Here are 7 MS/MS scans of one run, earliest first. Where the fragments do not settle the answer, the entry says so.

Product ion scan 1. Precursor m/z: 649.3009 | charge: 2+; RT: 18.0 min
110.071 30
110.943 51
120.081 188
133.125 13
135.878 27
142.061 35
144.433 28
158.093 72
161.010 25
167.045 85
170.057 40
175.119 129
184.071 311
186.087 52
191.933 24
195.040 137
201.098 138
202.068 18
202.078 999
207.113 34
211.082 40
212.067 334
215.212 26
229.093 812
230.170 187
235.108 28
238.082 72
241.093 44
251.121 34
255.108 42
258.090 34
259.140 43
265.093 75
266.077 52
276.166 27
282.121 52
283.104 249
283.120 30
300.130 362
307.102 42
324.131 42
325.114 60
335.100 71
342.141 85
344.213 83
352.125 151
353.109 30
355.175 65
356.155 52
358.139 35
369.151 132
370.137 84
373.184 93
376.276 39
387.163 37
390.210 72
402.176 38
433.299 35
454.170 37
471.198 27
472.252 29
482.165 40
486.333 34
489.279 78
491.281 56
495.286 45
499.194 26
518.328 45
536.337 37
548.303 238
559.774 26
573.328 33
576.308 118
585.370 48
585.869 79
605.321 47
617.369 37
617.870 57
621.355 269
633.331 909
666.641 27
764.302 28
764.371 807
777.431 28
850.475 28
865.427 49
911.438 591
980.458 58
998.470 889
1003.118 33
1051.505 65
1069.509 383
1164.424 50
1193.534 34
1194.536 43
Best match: NNASFMGSVNTR (99%)
What each peak is: 633.331: y6, 998.470: y9, 229.093: b2, 764.371: y7, 911.438: y8, 1069.509: y10, 300.130: b3, 212.067: b2-NH3, 283.104: b3-NH3, 120.081: F immonium, 201.098: a2, 369.151: b4-H2O, 175.119: y1, 576.308: y5, 373.184: y3-NH3, 370.137: b4-NH3, 489.279: y4, 390.210: y3, 158.093: y1-NH3, 1051.505: y10-H2O, 980.458: y9-H2O, 186.087: int NA, 282.121: b3-H2O, 259.140: y2-NH3, 211.082: b2-H2O, 387.163: b4, 207.113: int SF-CO, 472.252: y4-NH3, 235.108: int SF, 276.166: y2

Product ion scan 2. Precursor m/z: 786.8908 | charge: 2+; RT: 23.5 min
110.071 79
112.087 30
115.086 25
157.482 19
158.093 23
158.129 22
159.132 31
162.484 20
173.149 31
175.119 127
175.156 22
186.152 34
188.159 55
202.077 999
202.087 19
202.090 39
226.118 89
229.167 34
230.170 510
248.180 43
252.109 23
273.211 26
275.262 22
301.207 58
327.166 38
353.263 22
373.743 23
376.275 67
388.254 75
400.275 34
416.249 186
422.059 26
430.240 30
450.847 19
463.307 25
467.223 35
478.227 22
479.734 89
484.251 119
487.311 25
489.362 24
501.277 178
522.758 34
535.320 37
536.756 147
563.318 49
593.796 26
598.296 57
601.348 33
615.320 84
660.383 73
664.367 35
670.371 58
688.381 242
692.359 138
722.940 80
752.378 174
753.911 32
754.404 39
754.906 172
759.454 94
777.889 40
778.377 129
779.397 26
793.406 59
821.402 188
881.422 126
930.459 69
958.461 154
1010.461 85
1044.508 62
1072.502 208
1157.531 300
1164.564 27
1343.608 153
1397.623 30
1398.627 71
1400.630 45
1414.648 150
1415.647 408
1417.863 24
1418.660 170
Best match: [TMT6plex]-WFEEHNPQTR (99%)
What each peak is: 230.170: tag ion, 1157.531: y9, 1072.502: b6, 821.402: b4, 416.249: b1, 501.277: y4, 752.378: y6, 958.461: b5, 536.756: b6++, 692.359: b3, 778.377: prec-NH3++, 175.119: y1, 881.422: y7, 484.251: y4-NH3, 479.734: b5++, 1010.461: y8, 615.320: y5, 110.071: H immonium, 388.254: a1, 930.459: a5, 1044.508: a6, 793.406: a4, 598.296: y5-NH3, 563.318: b2, 777.889: prec-H2O++, 327.166: int PQT, 535.320: a2, 664.367: a3, 112.087: R-NH3 immonium, 158.093: y1-NH3

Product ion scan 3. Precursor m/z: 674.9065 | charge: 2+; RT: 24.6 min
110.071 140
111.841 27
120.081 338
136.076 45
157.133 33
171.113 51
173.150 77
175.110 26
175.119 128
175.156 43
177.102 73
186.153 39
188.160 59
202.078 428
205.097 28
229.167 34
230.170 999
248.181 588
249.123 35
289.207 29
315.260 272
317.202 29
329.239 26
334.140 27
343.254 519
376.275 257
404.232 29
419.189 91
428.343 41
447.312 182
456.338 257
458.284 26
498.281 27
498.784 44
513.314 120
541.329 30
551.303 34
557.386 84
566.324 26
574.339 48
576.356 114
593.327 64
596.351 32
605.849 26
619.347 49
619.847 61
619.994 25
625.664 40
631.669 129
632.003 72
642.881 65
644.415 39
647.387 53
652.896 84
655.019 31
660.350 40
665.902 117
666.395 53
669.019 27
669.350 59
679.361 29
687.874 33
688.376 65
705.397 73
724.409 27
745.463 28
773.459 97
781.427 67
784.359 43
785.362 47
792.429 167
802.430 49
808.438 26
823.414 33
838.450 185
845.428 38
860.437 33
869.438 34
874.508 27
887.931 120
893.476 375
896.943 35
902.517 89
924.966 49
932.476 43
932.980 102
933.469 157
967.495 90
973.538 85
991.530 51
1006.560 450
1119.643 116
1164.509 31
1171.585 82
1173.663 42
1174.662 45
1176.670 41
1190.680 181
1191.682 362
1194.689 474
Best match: [TMT6plex]-IITSEEAK[TMT6plex] (99%)
What each peak is: 230.170: tag ion, 343.254: b1, 1006.560: y7, 893.476: y6, 315.260: a1, 456.338: b2, 376.275: y1, 447.312: y2, 792.429: y5, 665.902: prec-H2O++, 576.356: y3, 773.459: b5, 973.538: b7, 557.386: b3, 705.397: y4, 688.376: y4-NH3, 666.395: prec-NH3++, 428.343: a2, 644.415: b4, 745.463: a5

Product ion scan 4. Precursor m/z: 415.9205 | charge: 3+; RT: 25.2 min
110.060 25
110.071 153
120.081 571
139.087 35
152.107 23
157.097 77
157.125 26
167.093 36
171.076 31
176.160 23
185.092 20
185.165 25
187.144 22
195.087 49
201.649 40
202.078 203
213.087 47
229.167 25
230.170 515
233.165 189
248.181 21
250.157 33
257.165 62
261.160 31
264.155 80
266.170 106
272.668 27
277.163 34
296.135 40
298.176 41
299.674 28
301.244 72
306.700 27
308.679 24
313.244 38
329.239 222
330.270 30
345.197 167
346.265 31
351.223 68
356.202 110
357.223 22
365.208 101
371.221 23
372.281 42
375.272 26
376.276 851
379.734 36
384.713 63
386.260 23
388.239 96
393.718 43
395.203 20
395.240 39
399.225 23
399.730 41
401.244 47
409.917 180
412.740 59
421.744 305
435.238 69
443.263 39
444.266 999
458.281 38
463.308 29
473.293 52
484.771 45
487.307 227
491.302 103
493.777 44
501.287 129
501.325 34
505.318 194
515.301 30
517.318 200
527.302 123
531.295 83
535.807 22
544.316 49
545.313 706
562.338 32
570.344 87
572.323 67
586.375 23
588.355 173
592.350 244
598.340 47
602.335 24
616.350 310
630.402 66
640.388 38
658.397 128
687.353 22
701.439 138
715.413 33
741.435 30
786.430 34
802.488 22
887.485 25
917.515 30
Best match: [TMT6plex]-VDTLT[Dehydrated]EK[TMT6plex] (90%)
What each peak is: 444.266: b2, 376.276: y1, 545.313: b3, 230.170: tag ion, 487.307: y2-H2O, 329.239: b1, 517.318: a3, 505.318: y2, 409.917: prec-H2O+++, 588.355: y3, 701.439: y4, 658.397: b4, 527.302: b3-H2O, 570.344: y3-H2O, 301.244: a1, 351.223: y4++, 630.402: a4, 213.087: int T[Dehydrated]E, 298.176: int TLT[Dehydrated], 640.388: b4-H2O, 741.435: b5, 917.515: y6, 802.488: y5, 185.092: int T[Dehydrated]E-CO

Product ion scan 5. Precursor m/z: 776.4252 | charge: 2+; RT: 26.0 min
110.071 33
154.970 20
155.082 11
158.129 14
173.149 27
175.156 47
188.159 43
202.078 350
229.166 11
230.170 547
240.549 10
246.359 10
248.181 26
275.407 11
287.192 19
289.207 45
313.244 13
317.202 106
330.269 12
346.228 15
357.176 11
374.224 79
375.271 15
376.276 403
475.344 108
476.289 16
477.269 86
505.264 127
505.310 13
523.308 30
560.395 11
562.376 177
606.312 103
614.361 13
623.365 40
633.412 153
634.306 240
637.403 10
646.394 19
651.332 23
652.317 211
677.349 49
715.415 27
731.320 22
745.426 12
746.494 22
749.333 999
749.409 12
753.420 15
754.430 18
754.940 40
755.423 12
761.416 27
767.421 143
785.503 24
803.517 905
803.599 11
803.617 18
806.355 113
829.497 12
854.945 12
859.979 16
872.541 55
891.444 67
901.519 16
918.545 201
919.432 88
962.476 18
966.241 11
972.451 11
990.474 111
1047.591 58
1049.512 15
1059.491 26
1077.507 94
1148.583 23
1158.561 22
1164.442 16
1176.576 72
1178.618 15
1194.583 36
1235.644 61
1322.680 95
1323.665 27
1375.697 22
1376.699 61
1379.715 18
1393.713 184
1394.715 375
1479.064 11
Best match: [TMT6plex]-SGMEN[Deamidated]GIASVK[TMT6plex] (99%)
What each peak is: 749.333: b5, 803.517: y6, 230.170: tag ion, 376.276: y1, 634.306: b4, 918.545: y7, 562.376: y3, 633.412: y4, 767.421: prec-H2O++, 505.264: b3, 806.355: b6, 990.474: b8, 475.344: y2, 317.202: b1, 606.312: a4, 1077.507: b9, 919.432: b7, 477.269: a3, 374.224: b2, 1176.576: b10, 891.444: a7, 1235.644: y10, 1047.591: y8, 289.207: a1, 1059.491: b9-H2O, 785.503: y6-H2O, 1148.583: a10, 1158.561: b10-H2O, 731.320: b5-H2O, 746.494: y5, 962.476: a8, 901.519: y7-NH3, 346.228: a2, 1049.512: a9, 1178.618: y9, 357.176: int N[Deamidated]GIA

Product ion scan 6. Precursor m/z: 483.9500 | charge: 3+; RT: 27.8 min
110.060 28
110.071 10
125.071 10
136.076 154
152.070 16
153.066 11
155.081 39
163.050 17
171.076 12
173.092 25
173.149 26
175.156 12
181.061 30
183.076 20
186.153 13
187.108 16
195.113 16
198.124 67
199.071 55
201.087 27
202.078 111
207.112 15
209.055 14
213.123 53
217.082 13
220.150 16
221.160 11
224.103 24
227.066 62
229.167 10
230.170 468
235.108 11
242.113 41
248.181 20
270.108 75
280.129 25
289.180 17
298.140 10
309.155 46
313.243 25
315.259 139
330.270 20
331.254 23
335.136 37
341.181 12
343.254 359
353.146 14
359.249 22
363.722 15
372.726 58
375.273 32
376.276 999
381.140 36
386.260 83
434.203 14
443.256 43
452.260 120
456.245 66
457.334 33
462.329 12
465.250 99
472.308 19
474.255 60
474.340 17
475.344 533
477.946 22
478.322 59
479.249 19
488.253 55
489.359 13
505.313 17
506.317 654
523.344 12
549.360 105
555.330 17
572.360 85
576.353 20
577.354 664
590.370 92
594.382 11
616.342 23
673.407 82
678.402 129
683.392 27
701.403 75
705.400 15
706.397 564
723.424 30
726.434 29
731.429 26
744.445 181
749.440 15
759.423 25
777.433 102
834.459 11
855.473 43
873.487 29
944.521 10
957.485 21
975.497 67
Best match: [TMT6plex]-IYAEAT[Dehydrated]DVK[TMT6plex] (75%); alternatively [TMT6plex]-IYAEATD[Dehydrated]VK[TMT6plex] (15%)
What each peak is (top candidate): 376.276: y1, 577.354: b3, 506.317: b2, 706.397: b4, 475.344: y2, 230.170: tag ion, 343.254: b1, 744.445: y5, 136.076: Y immonium, 315.259: a1, 678.402: a4, 549.360: a3, 777.433: b5, 590.370: y3, 572.360: y3-H2O, 673.407: y4, 270.108: int AT[Dehydrated]D, 975.497: b7, 478.322: a2, 372.726: y5++, 199.071: int T[Dehydrated]D, 855.473: y6-H2O, 155.081: int AT[Dehydrated], 457.334: y2-H2O, 181.061: int T[Dehydrated]D-H2O, 726.434: y5-H2O, 873.487: y6, 201.087: int AE, 173.092: int AE-CO, 280.129: int T[Dehydrated]DV-H2O, 759.423: b5-H2O, 477.946: prec-H2O+++, 359.249: y1-NH3, 957.485: b7-H2O, 183.076: int AE-H2O, 363.722: y5-H2O++, 207.112: int YA-CO, 749.440: a5, 171.076: int T[Dehydrated]D-CO, 235.108: int YA, 298.140: int T[Dehydrated]DV, 944.521: y7

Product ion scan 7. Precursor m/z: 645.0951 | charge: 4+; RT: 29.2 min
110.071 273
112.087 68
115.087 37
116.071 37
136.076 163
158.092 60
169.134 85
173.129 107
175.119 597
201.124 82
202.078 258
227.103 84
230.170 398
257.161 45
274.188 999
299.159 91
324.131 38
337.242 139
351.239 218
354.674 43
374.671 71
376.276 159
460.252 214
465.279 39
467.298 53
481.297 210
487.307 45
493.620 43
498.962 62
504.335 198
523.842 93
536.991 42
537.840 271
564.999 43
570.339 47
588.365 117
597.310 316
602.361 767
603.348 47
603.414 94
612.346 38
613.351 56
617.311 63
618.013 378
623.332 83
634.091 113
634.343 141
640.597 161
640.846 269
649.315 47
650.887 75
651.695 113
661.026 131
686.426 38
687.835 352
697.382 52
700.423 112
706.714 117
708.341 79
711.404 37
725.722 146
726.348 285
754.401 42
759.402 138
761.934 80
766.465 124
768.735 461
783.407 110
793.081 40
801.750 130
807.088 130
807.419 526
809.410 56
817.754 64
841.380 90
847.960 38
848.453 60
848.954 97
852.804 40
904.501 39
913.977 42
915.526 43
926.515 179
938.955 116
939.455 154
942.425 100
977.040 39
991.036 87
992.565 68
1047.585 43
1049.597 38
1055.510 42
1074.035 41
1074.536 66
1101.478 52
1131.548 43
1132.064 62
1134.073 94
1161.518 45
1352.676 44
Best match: none found

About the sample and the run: The analysed material came from Chryseobacterium sp. P567. Sample details: strain: WX1; material: cells; time: 24 h; medium: doxycycline degradation medium. Digestion enzyme: trypsin. These are HCD spectra acquired on Orbitrap Exploris 480.